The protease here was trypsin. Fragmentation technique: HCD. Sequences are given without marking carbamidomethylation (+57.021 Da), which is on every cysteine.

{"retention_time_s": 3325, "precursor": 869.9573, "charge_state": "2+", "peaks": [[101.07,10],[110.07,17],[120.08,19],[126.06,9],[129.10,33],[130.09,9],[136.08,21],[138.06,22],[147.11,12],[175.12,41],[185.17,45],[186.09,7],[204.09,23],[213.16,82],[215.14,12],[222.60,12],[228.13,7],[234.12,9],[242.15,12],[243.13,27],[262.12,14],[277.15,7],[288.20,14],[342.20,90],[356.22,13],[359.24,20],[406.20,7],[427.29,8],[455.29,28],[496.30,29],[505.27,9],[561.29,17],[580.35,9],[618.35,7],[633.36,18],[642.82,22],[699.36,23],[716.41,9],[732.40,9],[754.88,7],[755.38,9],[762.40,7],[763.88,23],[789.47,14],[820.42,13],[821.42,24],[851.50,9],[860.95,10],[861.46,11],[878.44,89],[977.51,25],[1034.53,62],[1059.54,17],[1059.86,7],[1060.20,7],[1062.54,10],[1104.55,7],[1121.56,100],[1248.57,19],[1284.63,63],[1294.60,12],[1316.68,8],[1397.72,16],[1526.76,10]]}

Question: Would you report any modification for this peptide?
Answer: No, there is none to report.

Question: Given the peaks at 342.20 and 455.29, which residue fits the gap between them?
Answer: For a gap of 113.09, the match is leucine or isoleucine (L/I), with residue mass 113.08.

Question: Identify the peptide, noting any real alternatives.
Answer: VLELYSGVGGMHHALR
Probability correct: 0.99

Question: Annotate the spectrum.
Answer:
y11 1121.56
b3 342.20
y8 878.44
b2 213.16
y12 1284.63
y10 1034.53
a2 185.17
y1 175.12
y4 496.30
b4 455.29
int. LE 243.13
y9 977.51
y7 821.42
y14++ 763.88
y13++ 699.36
y12++ 642.82
imm(Y) 136.08
y3 359.24
y5 633.36
imm(H) 110.07
y11++ 561.29
y13 1397.72
y2 288.20
int. LEL 356.22
y15++ 820.42
int. LE-CO 215.14
y14 1526.76
parent-H2O++ 860.95
y14-H2O++ isotope 755.38
a4 427.29
b7 762.40
int. LY 277.15
b5 618.35
int. ELY 406.20
y14-H2O++ 754.88
y11-NH3 1104.55